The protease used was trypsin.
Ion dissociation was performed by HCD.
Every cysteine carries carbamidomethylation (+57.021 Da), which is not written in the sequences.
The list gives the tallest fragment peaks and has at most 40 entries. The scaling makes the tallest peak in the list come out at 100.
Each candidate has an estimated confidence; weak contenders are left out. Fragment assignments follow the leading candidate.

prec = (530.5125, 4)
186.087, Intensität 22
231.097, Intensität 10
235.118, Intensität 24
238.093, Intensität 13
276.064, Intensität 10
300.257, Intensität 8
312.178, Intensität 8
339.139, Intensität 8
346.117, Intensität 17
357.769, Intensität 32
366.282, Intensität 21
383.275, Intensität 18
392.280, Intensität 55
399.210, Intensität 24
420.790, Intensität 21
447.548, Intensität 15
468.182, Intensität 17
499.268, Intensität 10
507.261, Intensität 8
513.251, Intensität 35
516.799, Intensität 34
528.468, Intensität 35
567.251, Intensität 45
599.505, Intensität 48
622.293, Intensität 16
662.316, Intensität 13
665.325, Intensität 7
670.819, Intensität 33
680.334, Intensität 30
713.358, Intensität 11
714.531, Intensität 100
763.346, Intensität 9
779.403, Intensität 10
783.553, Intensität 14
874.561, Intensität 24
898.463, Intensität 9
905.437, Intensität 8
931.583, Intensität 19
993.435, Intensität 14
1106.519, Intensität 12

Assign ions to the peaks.
312.18 y_2 +HR
399.21 y_3 +S
513.25 y_4 +N
763.35 y_6 +SY
993.44 y_8 +TE
1106.52 y_9 +L
622.29 y_10^2 +H
670.82 y_11^2 +P
447.55 y_11^3
238.09 b_2 +(carb)-GH
339.14 b_3 +T
468.18 b_4 +E
567.25 b_5 +V
680.33 b_6 +I
779.40 b_7 +V
507.26 b_9^2 +PH
713.36 b_13-H2O^2
665.33 PHLTES internal

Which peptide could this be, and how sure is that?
{"(carb)-GHTEVIVPHLTESYNSHR": "99%"}

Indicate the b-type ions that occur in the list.
b2, b3, b4, b5, b6, b7 and b9.